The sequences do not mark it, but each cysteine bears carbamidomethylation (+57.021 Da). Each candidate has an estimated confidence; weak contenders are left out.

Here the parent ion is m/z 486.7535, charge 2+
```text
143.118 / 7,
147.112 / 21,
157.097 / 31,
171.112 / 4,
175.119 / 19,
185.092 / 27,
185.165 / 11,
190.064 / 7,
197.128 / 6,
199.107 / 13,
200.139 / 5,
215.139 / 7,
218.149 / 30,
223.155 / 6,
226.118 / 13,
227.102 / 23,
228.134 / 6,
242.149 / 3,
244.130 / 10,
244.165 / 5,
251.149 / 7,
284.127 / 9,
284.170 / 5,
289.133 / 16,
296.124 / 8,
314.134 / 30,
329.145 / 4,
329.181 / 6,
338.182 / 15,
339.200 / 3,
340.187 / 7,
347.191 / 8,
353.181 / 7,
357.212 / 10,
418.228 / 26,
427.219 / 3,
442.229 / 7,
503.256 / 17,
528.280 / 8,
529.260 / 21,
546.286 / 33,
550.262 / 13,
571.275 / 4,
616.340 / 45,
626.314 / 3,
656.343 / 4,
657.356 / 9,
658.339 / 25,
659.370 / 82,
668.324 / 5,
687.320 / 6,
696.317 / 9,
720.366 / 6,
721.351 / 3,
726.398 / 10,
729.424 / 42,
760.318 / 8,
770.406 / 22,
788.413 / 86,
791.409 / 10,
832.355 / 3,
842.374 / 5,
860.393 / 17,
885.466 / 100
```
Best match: SPELQAEAK
Confidence in the match: confident, 99%
Formula: C41H69N11O16
Theoretical neutral mass: 971.4924 Da
Error: +0.1 ppm
Share of listed intensity explained: 60%
Bonds covered: 8 of 8
Organism: Homo sapiens
Order taken from the database: none
Ions assigned: y(1) = 147.112; a(2) = 157.097; b(2) = 185.092; internal PE-CO = 199.107; y(2)-H2O = 200.139; y(2) = 218.149; internal PE = 227.102; internal LQ = 242.149; b(3)-H2O = 296.124; b(3) = 314.134; internal QAE = 329.145; y(3)-H2O = 329.181; internal PEL = 340.187; y(3) = 347.191; y(4) = 418.228; b(4) = 427.219; internal ELQA = 442.229; y(5)-H2O = 528.280; y(5)-NH3 = 529.260; y(5) = 546.286; b(6) = 626.314; y(6) = 659.370; internal PELQAE = 668.324; y(7)-H2O = 770.406; y(7) = 788.413; y(8) = 885.466

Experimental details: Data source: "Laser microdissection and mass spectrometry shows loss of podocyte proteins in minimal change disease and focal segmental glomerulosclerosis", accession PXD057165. Source species: Homo sapiens. Recorded for this sample: material: kidney glomeruli (laser-microdissected, FFPE biopsy); clinical group: membranous nephropathy. The enzyme used for digestion was trypsin. The instrument used was Q Exactive.